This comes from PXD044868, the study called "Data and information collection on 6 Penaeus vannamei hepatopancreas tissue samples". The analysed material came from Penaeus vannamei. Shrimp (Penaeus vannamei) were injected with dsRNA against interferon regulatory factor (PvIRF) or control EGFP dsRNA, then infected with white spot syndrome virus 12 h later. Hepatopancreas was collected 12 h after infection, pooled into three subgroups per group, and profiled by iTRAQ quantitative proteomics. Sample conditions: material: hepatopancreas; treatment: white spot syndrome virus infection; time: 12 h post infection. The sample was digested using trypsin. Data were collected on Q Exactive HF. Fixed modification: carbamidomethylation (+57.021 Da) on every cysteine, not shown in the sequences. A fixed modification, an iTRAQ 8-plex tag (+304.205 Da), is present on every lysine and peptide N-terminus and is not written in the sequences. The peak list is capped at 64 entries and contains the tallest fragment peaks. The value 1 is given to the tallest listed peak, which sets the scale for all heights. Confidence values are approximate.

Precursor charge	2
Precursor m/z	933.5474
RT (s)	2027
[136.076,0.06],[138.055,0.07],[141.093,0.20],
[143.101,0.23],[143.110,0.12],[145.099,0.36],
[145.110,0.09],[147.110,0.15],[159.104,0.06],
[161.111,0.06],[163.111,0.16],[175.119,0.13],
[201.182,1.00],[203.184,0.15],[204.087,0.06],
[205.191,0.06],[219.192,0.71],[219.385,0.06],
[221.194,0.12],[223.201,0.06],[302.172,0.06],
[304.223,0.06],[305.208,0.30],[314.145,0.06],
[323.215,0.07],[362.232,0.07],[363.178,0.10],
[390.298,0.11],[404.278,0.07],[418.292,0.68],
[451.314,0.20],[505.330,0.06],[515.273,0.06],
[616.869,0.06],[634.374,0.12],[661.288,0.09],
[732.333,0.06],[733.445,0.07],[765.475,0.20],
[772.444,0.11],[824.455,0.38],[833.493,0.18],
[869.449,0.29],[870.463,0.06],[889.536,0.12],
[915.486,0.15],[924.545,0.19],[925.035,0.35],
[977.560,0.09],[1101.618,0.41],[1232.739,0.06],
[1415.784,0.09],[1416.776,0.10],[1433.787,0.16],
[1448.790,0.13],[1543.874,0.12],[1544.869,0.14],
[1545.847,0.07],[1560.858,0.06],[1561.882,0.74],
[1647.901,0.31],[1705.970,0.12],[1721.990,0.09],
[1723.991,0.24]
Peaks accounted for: y1 +K at 451.314, y4 +LSN at 765.475, y6 +PD at 977.560, y8 +VR at 1232.739, y8²⁺ at 616.869, y10 +SE at 1448.790, b1 +L at 418.292, b2 +S at 505.330, b3 +E at 634.374, b4 +V at 733.445, b5 +R at 889.536, b7 +PD at 1101.618, b10 +LSN at 1415.784, a1 at 390.298, precursor-H2O²⁺ at 924.545, precursor-NH3²⁺ at 925.035, b10+i at 1416.776
First choice: LSEVRPDLSNK (prob. 0.99)
Mods: only the fixed ones
Share of listed intensity explained: 27%
Bonds covered: 7 of 10
Measured neutral mass: 1865.080 Da
Order not shown by the fragments: P6-D7, L8-N10